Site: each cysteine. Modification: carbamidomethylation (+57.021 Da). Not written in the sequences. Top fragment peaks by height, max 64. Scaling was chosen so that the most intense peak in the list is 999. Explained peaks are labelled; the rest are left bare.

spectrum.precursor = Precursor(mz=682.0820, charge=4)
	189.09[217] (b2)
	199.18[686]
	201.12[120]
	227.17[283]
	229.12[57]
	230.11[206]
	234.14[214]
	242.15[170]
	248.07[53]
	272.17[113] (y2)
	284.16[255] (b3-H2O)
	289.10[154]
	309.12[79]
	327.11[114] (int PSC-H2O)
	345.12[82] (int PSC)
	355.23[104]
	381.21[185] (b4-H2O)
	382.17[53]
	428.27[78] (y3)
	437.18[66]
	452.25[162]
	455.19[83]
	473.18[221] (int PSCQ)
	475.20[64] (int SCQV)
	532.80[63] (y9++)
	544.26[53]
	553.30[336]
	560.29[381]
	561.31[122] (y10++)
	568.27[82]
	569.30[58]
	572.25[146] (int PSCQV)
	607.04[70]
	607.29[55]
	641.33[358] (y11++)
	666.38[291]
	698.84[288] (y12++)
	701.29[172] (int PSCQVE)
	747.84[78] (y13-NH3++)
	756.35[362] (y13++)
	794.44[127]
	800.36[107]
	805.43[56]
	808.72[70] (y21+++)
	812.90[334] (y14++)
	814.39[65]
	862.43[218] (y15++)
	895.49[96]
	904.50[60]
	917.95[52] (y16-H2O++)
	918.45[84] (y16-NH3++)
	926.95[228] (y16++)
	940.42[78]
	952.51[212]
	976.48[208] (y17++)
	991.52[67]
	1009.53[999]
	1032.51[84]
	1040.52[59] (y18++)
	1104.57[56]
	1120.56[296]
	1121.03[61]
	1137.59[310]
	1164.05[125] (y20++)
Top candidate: TSLPSCQVEVLDDCGHSVALERPR
Probability: 0.99
Other contenders: none in contention
Modified residues: only the fixed ones; Formula: C112H185N35O40S2; Precursor mass error: +1.1 ppm; Cleavages seen: 15 of 23

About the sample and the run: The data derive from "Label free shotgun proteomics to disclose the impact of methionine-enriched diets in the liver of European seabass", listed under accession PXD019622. Source organism: Dicentrarchus labrax. Conditions of this sample: material: liver; time: 85 days of feeding. enzyme=trypsin. Spectra from Q Exactive.